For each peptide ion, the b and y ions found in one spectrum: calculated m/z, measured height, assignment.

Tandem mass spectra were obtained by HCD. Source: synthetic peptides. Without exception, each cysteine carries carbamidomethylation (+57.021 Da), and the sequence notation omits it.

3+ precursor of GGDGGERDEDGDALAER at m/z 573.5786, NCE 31
115.050(243) = b2
175.119(189) = y1
230.077(234) = b3
244.645(68) = y4++
280.164(17) = y5++
287.099(56) = b4
304.162(115) = y2
337.677(7) = y6++
344.120(11) = b5
375.199(888) = y3
437.170(92) = b9++
488.283(668) = y4
494.684(30) = b10++
559.320(580) = y5
580.708(88) = b12++
616.227(29) = b13++
623.787(127) = y11++
674.347(175) = y6
688.308(119) = y12++
716.819(404) = y13++
731.368(296) = y7
744.291(46) = b8
745.329(999) = y14++
802.843(457) = y15++
831.354(14) = y16++
846.395(132) = y8
873.333(79) = b9
975.438(21) = y9
988.360(79) = b10
1045.382(35) = b11
1090.465(11) = y10
1160.409(113) = b12
1231.446(77) = b13

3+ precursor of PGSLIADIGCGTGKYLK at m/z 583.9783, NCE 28
147.113(287) = y1
155.081(396) = b2
242.114(266) = b3
260.197(118) = y2
355.198(439) = b4
383.727(94) = y7++
423.260(95) = y3
463.742(240) = y8++
468.282(400) = b5
492.253(460) = y9++
539.319(159) = b6
548.795(805) = y10++
606.308(280) = y11++
641.827(772) = y12++
654.346(990) = b7
698.369(839) = y13++
709.424(113) = y6
745.869(151) = b15++
754.911(287) = y14++
766.446(388) = y7
767.430(264) = b8
798.427(546) = y15++
802.411(83) = b16++
824.451(60) = b9
826.937(999) = y16++
926.476(238) = y8
983.498(554) = y9
1096.582(59) = y10
1211.609(53) = y11
1282.646(96) = y12

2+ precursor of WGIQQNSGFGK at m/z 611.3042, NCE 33
147.113(94) = y1
204.134(401) = y2
244.108(999) = b2
351.203(157) = y3
357.192(202) = b3
408.224(220) = y4
433.212(51) = y8++
485.251(67) = b4
489.754(40) = y9++
495.256(287) = y5
518.265(5) = y10++
609.299(420) = y6
613.309(18) = b5
727.352(8) = b6
737.358(432) = y7
814.384(23) = b7
865.416(531) = y8
871.406(13) = b8
978.500(191) = y9
1035.522(670) = y10
1075.496(10) = b10

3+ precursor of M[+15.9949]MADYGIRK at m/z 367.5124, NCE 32
147.113(290) = y1
208.653(19) = y3++
237.163(113) = y4++
279.083(66) = b2
303.214(270) = y2
318.695(456) = y5++
350.120(43) = b3
376.208(101) = y6++
411.727(131) = y7++
416.298(273) = y3
465.147(22) = b4
473.319(999) = y4
636.383(397) = y5
751.410(168) = y6
822.447(83) = y7

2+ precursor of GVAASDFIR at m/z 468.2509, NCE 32
157.097(462) = b2
175.119(128) = y1
228.134(232) = b3
288.203(28) = y2
299.171(17) = b4
435.271(249) = y3
550.298(108) = y4
637.330(557) = y5
708.367(483) = y6
761.383(33) = b8
779.405(999) = y7

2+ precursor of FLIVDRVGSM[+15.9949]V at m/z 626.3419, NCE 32
118.086(39) = y1
261.160(999) = b2
265.122(81) = y2
352.154(30) = y3
374.244(139) = b3
409.175(22) = y4
439.724(4) = y8++
473.312(8) = b4
494.285(5) = b9++
496.266(16) = y9++
508.244(19) = y5
552.808(3) = y10++
588.339(115) = b5
664.345(73) = y6
744.440(55) = b6
779.372(296) = y7
843.509(33) = b7
878.440(574) = y8
900.530(36) = b8
987.562(31) = b9
991.524(559) = y9
1104.608(40) = y10
1134.598(12) = b10

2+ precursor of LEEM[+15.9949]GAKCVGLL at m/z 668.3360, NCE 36
132.102(472) = y1
243.134(999) = b2
245.186(295) = y2
302.207(33) = y3
372.177(304) = b3
468.202(46) = b8++
519.212(106) = b4
561.307(45) = y5
576.233(37) = b5
647.271(198) = b6
689.401(154) = y6
760.439(38) = y7
775.365(75) = b7
817.460(155) = y8
935.396(128) = b8
964.495(69) = y9
1034.464(45) = b9
1091.486(230) = b10
1093.538(51) = y10
1204.570(22) = b11
1222.581(12) = y11

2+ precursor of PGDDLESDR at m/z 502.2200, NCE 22
155.081(225) = b2
175.119(252) = y1
270.108(244) = b3
290.146(18) = y2
377.178(259) = y3
385.135(593) = b4
498.219(201) = b5
506.221(506) = y4
619.305(558) = y5
627.262(172) = b6
734.332(295) = y6
829.321(245) = b8
849.358(430) = y7
906.380(999) = y8

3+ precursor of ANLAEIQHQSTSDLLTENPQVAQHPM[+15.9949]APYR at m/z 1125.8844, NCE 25
175.119(102) = y1
435.235(217) = y3
444.213(180) = y7++
499.251(210) = b5
543.761(209) = y9++
612.335(232) = b6
698.329(156) = b13++
705.851(999) = y12++
740.394(161) = b7
750.360(873) = y6
754.871(228) = b14++
762.872(421) = y13++
811.413(126) = b15++
827.394(116) = y14++
877.453(142) = b8
877.918(186) = y15++
887.419(325) = y7
926.458(94) = b17++
934.460(167) = y16++
983.479(118) = b18++
991.002(347) = y17++
1005.511(260) = b9
1015.478(121) = y8
1086.515(372) = y9
1096.035(108) = b20++
1142.555(112) = y20++
1145.569(107) = b21++
1185.583(125) = y10
1186.071(400) = y21++
1250.100(144) = y22++
1313.642(788) = y11
1313.646(788) = b24++
1318.630(490) = y23++
1382.659(164) = y24++
1395.650(183) = b13
1410.695(389) = y12
1439.201(125) = y25++
1471.209(104) = b27++
1508.734(121) = b14
1539.241(90) = y27++
1621.818(186) = b15
1851.908(155) = b17
1965.951(116) = b18

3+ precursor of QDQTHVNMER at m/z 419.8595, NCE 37
175.119(808) = y1
244.093(143) = b2
304.162(225) = y2
393.190(316) = y6++
435.202(305) = y3
443.714(26) = y7++
549.245(999) = y4
565.256(72) = y9++
648.313(981) = y5
785.372(194) = y6
886.420(84) = y7

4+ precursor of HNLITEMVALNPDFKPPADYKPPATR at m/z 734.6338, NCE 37
175.119(107) = y1
222.632(17) = y4++
252.109(215) = b2
271.158(188) = y5++
276.167(219) = y2
290.166(9) = b5++
335.206(14) = y6++
354.687(40) = b6++
365.193(184) = b3
416.737(16) = y7++
420.208(111) = b7++
444.257(201) = y4
469.742(104) = b8++
478.277(191) = b4
505.260(27) = b9++
509.769(19) = y9++
541.309(999) = y5
558.296(178) = y10++
567.298(48) = y15+++
579.325(53) = b5
606.822(941) = y11++
667.350(13) = b12++
669.404(83) = y6
670.870(56) = y12++
708.367(574) = b6
744.404(45) = y13++
756.377(8) = b20+++
786.403(13) = y21+++
801.917(28) = y14++
832.468(208) = y7
839.408(549) = b7
850.444(102) = y15++
907.465(40) = y16++
938.476(171) = b8
947.495(72) = y8
999.526(14) = y18++
1009.514(223) = b9
1018.532(43) = y9
1115.584(160) = y10
1122.598(27) = b10
1212.637(761) = y11
1236.641(17) = b11
1340.732(28) = y12
1487.801(12) = y13
1699.880(13) = y15